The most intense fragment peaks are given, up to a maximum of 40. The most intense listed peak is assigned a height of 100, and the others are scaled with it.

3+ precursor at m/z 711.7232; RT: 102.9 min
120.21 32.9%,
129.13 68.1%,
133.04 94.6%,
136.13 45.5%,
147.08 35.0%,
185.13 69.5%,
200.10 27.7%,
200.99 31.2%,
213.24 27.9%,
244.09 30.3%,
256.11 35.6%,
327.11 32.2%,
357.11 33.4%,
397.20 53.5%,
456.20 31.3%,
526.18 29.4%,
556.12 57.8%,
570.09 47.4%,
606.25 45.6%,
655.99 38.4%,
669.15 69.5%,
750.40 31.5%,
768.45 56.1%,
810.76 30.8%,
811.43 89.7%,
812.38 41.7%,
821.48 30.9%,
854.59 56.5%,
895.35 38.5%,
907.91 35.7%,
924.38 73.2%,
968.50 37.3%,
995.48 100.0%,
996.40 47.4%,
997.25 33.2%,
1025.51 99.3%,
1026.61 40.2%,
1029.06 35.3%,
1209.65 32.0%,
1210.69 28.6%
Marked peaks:
ion	m/z
y1	147.08
y3	397.20
y4	526.18
y6	811.43
y7	924.38
y8	995.48
b3	357.11
b7	768.45
b9	968.50
b10	1025.51
b11 2+	570.09
b12	1209.65
b7-H2O	750.40
b8-H2O	821.48
immonium Y	136.13
y6 isotope	812.38
y8 isotope	996.40
b10 isotope	1026.61
b12 isotope	1210.69
Suggested sequence: KEVQALVAEGIALVWESYK 99%
Chemical formula: C99H157N23O29 | Precursor error: -1.9 ppm | Intensity explained: 51% | Cleavages seen: 10 of 18 | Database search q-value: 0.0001 | Neutral mass: 2132.148 Da

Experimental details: The biological material was derived from Xenopus laevis. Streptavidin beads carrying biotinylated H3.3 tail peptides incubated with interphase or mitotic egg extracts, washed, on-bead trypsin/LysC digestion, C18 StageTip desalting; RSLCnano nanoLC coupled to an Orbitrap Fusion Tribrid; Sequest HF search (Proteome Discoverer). The proteins had been digested by trypsin. MS/MS fragmentation: HCD. Fragment tolerance: 0.5 m/z.